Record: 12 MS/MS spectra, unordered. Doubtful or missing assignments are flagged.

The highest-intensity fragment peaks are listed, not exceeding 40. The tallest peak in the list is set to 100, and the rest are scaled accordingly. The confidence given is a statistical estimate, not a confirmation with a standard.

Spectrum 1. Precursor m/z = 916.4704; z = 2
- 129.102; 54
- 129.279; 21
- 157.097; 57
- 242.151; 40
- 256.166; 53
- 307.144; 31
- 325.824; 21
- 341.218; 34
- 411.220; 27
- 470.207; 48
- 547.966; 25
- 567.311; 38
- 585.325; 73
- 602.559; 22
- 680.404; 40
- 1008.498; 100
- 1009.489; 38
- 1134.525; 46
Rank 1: (carb)-IVLDTLVTMFSVYC(cam)K (confidence 40%)
Fragment matches: 307.144 [y2] | 470.207 [y3] | 1134.525 [y9] | 157.097 [b1] | 256.166 [b2] | 585.325 [b5] | 567.311 [b5-H2O] | 680.404 [b6-H2O] | 129.102 [a1]

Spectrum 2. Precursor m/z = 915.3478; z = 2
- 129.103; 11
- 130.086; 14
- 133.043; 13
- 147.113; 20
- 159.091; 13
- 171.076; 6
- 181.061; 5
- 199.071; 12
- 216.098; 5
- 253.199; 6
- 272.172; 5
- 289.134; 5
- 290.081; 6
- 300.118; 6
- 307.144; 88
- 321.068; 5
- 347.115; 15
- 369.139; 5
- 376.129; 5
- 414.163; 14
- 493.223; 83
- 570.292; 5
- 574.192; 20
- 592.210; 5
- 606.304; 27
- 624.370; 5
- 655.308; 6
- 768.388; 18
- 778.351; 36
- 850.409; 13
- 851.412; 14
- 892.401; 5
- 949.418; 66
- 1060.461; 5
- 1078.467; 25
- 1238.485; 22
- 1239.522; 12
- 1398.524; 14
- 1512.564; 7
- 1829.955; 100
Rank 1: ESTNC(cam)C(cam)EGNGDIWC(cam)K (confidence 99%)
Chemical formula: C71H108N22O29S3; Mass error: -0.2 ppm; Termini: one end was not made by the enzyme; Order taken from the database: E1-T3, G10-D11
Fragment matches: 147.113 [y1] | 307.144 [y2] | 493.223 [y3] | 606.304 [y4] | 778.351 [y6] | 892.401 [y7] | 949.418 [y8] | 1078.467 [y9] | 1238.485 [y10] | 1398.524 [y11] | 1512.564 [y12] | 592.210 [b5] | 129.103 [y1-H2O] | 130.086 [y1-NH3] | 289.134 [y2-H2O] | 1060.461 [y9-H2O] | 199.071 [b2-H2O] | 300.118 [b3-H2O] | 414.163 [b4-H2O] | 574.192 [b5-H2O] | 216.098 [internal-TN] | 290.081 [internal-C(cam)E] | 321.068 [internal-C(cam)C(cam)] | 347.115 [internal-WC(cam)] | 376.129 [internal-TNC(cam)] | 133.043 [imm. C(cam)] | 159.091 [imm. W]

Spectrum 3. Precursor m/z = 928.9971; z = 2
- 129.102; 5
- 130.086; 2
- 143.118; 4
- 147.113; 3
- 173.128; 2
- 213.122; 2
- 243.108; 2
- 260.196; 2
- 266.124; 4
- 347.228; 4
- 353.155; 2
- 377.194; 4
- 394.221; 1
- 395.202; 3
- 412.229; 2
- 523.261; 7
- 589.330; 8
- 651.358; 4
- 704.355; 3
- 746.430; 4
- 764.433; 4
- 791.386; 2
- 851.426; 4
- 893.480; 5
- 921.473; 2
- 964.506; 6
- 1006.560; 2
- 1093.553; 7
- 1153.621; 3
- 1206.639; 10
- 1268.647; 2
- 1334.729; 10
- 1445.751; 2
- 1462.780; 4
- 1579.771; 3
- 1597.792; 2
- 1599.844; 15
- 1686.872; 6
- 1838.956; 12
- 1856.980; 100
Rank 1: (carb)-LTHQKLELFDNQSIK (confidence 85%)
Chemical formula: C82H133N23O26; Mass error: +0.2 ppm; Order taken from the database: L1-T2, N11-Q12
Fragment matches: 147.113 [y1] | 260.196 [y2] | 347.228 [y3] | 589.330 [y5] | 704.355 [y6] | 851.426 [y7] | 964.506 [y8] | 1093.553 [y9] | 1206.639 [y10] | 1334.729 [y11] | 1462.780 [y12] | 1599.844 [y13] | 395.202 [b3] | 523.261 [b4] | 651.358 [b5] | 764.433 [b6] | 893.480 [b7] | 1006.560 [b8] | 1153.621 [b9] | 1268.647 [b10] | 1597.792 [b13] | 130.086 [y1-NH3] | 1445.751 [y12-NH3] | 377.194 [b3-H2O] | 746.430 [b6-H2O] | 1579.771 [b13-H2O] | 129.102 [a1] | 1856.980 [precursor] | 243.108 [internal-NQ] | 266.124 [internal-HQ] | 394.221 [internal-HQK]

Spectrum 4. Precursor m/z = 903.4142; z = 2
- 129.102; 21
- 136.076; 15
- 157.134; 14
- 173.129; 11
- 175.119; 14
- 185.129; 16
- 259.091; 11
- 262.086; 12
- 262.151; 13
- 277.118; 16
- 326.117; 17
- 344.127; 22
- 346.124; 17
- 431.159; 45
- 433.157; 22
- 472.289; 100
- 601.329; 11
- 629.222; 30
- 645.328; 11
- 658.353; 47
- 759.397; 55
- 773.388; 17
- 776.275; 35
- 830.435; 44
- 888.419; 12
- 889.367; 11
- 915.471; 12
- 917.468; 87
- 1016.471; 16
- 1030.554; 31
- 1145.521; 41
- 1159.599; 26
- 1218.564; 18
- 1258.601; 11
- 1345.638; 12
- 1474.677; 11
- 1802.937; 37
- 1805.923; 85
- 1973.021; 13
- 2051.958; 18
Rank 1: C(pyrocam)TVSSEELSATGEPISR (confidence 70%)
Fragment matches: 175.119 [y1] | 262.151 [y2] | 472.289 [y4] | 601.329 [y5] | 658.353 [y6] | 759.397 [y7] | 830.435 [y8] | 917.468 [y9] | 1030.554 [y10] | 1159.599 [y11] | 344.127 [b3] | 431.159 [b4] | 776.275 [b7] | 889.367 [b8] | 326.117 [b3-H2O] | 629.222 [b6-H2O] | 259.091 [internal-EE] | 346.124 [internal-SEE] | 433.157 [internal-SSEE]

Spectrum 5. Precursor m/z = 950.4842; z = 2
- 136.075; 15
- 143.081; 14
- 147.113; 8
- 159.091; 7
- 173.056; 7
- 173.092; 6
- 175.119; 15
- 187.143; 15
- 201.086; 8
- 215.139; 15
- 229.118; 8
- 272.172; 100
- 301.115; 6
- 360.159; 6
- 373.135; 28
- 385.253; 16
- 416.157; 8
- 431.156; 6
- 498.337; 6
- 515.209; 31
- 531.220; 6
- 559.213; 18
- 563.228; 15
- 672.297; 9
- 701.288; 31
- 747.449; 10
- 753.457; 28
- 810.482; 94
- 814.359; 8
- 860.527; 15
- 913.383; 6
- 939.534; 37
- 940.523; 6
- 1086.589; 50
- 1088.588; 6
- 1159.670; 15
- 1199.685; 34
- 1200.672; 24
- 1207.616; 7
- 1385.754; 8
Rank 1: (carb)-VAGDEWLFEGPGTLIPR (confidence 85%)
Chemical formula: C87H130N22O26; Mass error: +0.6 ppm; Order taken from the database: A2-E5, P11-T13
Fragment matches: 175.119 [y1] | 272.172 [y2] | 385.253 [y3] | 498.337 [y4] | 753.457 [y7] | 810.482 [y8] | 939.534 [y9] | 1086.589 [y10] | 1199.685 [y11] | 1385.754 [y12] | 143.081 [b1] | 515.209 [b5] | 701.288 [b6] | 814.359 [b7] | 173.056 [internal-GD] | 187.143 [internal-TL-CO] | 215.139 [internal-TL] | 373.135 [internal-AGDE] | 431.156 [internal-DEW] | 159.091 [imm. W]

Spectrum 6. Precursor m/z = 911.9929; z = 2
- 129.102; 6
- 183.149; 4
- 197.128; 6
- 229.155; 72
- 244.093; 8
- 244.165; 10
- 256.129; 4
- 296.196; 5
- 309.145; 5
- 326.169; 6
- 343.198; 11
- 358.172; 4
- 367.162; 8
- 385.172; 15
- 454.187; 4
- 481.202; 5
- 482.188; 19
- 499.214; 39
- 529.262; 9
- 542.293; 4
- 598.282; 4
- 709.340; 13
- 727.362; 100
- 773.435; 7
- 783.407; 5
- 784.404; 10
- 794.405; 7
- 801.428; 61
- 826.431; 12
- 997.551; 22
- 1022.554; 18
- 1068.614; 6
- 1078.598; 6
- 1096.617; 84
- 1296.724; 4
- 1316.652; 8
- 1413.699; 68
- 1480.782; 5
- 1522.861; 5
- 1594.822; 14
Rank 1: KMAINSGVPVVPGTENPI (confidence 90%)
Chemical formula: C80H135N21O25S; Mass error: +2.9 ppm; Termini: one end was not made by the enzyme; Order taken from the database: K1-V8, P9-V10, P12-E15, P17-I18
Fragment matches: 229.155 [y2] | 343.198 [y3] | 727.362 [y7] | 826.431 [y8] | 1022.554 [y10] | 801.428 [b8] | 997.551 [b10] | 1096.617 [b11] | 1480.782 [b15] | 1594.822 [b16] | 326.169 [y3-NH3] | 784.404 [b8-NH3] | 1078.598 [b11-H2O] | 773.435 [a8] | 197.128 [internal-VP] | 244.093 [internal-EN] | 256.129 [internal-PGT] | 296.196 [internal-VPV] | 358.172 [internal-NSGV] | 385.172 [internal-PGTE] | 499.214 [internal-PGTEN]

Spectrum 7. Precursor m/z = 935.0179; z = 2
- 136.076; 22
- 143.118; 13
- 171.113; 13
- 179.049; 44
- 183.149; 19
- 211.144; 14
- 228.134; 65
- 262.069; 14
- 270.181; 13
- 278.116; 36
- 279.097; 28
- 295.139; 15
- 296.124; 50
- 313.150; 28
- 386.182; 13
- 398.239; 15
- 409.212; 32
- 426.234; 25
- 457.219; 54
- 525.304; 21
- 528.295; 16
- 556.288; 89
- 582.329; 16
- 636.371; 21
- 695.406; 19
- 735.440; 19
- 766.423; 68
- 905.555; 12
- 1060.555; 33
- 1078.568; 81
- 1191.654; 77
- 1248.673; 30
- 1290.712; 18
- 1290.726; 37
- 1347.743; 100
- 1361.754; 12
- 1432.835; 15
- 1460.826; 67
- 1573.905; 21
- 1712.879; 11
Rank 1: FTHAVPLPSQIVGILNY (confidence 99%)
Chemical formula: C89H137N21O23; Mass error: +0.9 ppm; Termini: one end was not made by the enzyme; Order taken from the database: F1-H3, P6-L7, P8-Q10, N16-Y17
Fragment matches: 296.124 [y2] | 409.212 [y3] | 386.182 [b3] | 457.219 [b4] | 556.288 [b5] | 766.423 [b7] | 1078.568 [b10] | 1191.654 [b11] | 1290.726 [b12] | 1347.743 [b13] | 1460.826 [b14] | 1573.905 [b15] | 279.097 [y2-NH3] | 1060.555 [b10-H2O] | 528.295 [a5] | 1432.835 [a14] | 143.118 [internal-AV-CO] | 171.113 [internal-AV] | 183.149 [internal-PL-CO] | 211.144 [internal-PL] | 228.134 [internal-LN] | 270.181 [internal-IVG] | 295.139 [internal-PSQ-H2O] | 313.150 [internal-PSQ] | 398.239 [internal-QIVG] | 426.234 [internal-LPSQ] | 525.304 [internal-PSQIV] | 582.329 [internal-PSQIVG] | 636.371 [internal-PLPSQI] | 136.076 [imm. Y]

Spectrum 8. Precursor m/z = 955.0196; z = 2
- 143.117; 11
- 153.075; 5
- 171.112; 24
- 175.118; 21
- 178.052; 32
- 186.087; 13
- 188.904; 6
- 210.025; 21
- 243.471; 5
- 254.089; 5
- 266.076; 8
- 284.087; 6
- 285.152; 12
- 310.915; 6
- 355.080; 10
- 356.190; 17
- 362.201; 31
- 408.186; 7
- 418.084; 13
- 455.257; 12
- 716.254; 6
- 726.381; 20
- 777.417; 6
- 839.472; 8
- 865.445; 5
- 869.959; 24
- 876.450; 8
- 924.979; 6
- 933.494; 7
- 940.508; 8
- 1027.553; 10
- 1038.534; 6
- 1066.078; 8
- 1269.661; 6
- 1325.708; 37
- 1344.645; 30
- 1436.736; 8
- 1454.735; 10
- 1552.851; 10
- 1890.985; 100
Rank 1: AVGQVQGLQSTLHQVGGTK selected as M+1 (confidence 95%)
Chemical formula: C81H138N26O27; Order taken from the database: A1-V2, G3-Q4, G7-Q9, H13-V15, G16-K19
Fragment matches: 362.201 [y4] | 726.381 [y7] | 839.472 [y8] | 940.508 [y9] | 1027.553 [y10] | 1325.708 [y13] | 1552.851 [y15] | 171.112 [b2] | 356.190 [b4] | 455.257 [b5] | 1436.736 [y14-NH3] | 143.117 [a2] | 285.152 [internal-VGQ]

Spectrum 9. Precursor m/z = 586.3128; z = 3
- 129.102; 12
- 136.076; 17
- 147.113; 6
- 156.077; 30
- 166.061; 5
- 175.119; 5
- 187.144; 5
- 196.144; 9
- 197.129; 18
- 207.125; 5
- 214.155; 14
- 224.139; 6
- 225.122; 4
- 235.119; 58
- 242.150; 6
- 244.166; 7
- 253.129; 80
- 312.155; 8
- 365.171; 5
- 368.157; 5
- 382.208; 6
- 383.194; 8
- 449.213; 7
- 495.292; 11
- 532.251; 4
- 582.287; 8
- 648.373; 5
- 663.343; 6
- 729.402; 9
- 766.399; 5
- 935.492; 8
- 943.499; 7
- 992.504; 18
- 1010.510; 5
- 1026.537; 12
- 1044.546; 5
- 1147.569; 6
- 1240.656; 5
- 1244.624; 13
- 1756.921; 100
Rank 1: QLSAIPHVDTITIDPH (confidence 99%)
Chemical formula: C78H125N21O25; Mass error: +0.6 ppm; Termini: one end was not made by the enzyme; Order taken from the database: Q1-L2, S3-I5, V8-I11, T12-I13
Fragment matches: 156.077 [y1] | 253.129 [y2] | 368.157 [y3] | 582.287 [y5] | 1010.510 [y9] | 1147.569 [y10] | 1244.624 [y11] | 242.150 [b2] | 235.119 [y2-H2O] | 992.504 [y9-H2O] | 224.139 [b2-H2O] | 225.122 [b2-NH3] | 312.155 [b3-NH3] | 382.208 [b4-H2O] | 383.194 [b4-NH3] | 495.292 [b5-H2O] | 729.402 [b7-H2O] | 943.499 [b9-H2O] | 1044.546 [b10-H2O] | 214.155 [a2] | 1756.921 [precursor] | 449.213 [internal-PHVD] | 663.343 [internal-PHVDTI]

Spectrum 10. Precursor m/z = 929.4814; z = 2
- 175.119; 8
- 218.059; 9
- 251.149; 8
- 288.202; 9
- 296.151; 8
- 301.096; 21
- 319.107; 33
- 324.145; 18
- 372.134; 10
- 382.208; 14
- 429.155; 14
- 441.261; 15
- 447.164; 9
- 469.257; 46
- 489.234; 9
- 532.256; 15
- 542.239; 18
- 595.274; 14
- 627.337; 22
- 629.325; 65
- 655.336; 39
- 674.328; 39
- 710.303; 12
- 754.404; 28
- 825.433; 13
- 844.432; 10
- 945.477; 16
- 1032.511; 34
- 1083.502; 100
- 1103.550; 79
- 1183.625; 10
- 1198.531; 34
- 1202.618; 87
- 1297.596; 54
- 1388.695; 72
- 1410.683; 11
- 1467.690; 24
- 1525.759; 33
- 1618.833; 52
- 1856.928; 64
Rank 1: AFIHWVASTAVPC(cam)EIR selected as M+1 (confidence 99%)
Chemical formula: C85H129N23O22S; Order taken from the database: A1-I3, A10-V11, P12-E14
Fragment matches: 175.119 [y1] | 288.202 [y2] | 674.328 [y5] | 844.432 [y7] | 945.477 [y8] | 1032.511 [y9] | 1103.550 [y10] | 1202.618 [y11] | 1388.695 [y12] | 1525.759 [y13] | 469.257 [b4] | 655.336 [b5] | 754.404 [b6] | 825.433 [b7] | 1183.625 [b11] | 441.261 [a4] | 627.337 [a5] | 251.149 [internal-IH] | 296.151 [internal-HW-CO] | 324.145 [internal-HW]

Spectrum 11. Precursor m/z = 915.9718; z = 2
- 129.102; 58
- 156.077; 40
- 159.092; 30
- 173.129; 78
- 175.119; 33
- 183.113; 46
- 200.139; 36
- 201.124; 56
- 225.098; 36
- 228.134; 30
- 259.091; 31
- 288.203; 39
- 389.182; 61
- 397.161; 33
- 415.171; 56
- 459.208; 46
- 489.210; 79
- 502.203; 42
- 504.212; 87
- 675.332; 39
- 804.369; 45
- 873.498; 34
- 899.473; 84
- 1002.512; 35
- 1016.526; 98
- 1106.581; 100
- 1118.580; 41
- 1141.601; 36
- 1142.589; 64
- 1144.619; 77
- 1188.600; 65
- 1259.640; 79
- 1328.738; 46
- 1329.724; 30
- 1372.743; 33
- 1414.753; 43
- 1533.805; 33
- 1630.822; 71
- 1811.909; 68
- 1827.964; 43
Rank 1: NYHSPIEMANDIALLK selected as M+2 (confidence 60%)
Fragment matches: 1414.753 [y13] | 415.171 [b3] | 502.203 [b4] | 129.102 [y1-H2O] | 1533.805 [y14-H2O] | 397.161 [b3-H2O]

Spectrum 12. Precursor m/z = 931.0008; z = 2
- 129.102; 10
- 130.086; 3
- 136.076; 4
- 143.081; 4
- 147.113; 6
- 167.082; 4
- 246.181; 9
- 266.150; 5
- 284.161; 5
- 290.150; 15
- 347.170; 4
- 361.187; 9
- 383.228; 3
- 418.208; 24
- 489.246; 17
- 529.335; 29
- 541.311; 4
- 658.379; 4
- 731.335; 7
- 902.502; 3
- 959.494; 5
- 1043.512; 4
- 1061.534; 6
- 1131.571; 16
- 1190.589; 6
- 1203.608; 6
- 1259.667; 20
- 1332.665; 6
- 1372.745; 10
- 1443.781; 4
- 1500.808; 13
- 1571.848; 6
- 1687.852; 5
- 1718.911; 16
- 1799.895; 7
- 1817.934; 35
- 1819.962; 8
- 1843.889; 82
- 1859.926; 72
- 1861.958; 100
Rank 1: (carb)-VFAGAIKNDMLEPSVVK (confidence 85%)
Chemical formula: C83H137N21O25S; Mass error: +3.0 ppm; Order taken from the database: N8-D9, M10-L11, P13-V15
Fragment matches: 147.113 [y1] | 246.181 [y2] | 529.335 [y5] | 658.379 [y6] | 902.502 [y8] | 1131.571 [y10] | 1259.667 [y11] | 1372.745 [y12] | 1443.781 [y13] | 1500.808 [y14] | 1571.848 [y15] | 1718.911 [y16] | 143.081 [b1] | 290.150 [b2] | 361.187 [b3] | 418.208 [b4] | 489.246 [b5] | 959.494 [b9] | 1203.608 [b11] | 1332.665 [b12] | 129.102 [y1-H2O] | 130.086 [y1-NH3] | 266.150 [internal-PSV-H2O] | 284.161 [internal-PSV] | 347.170 [internal-FAGA] | 383.228 [internal-PSVV]

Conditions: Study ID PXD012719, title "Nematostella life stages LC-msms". The sample was obtained from Nematostella vectensis. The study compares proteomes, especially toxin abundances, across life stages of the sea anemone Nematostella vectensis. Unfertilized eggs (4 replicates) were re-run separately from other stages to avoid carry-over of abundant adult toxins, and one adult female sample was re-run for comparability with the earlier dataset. Digested with trypsin. Data were collected on Q Exactive. Peaks come from MaxQuant's processed lists, in which most multiply charged fragments are given as 1+.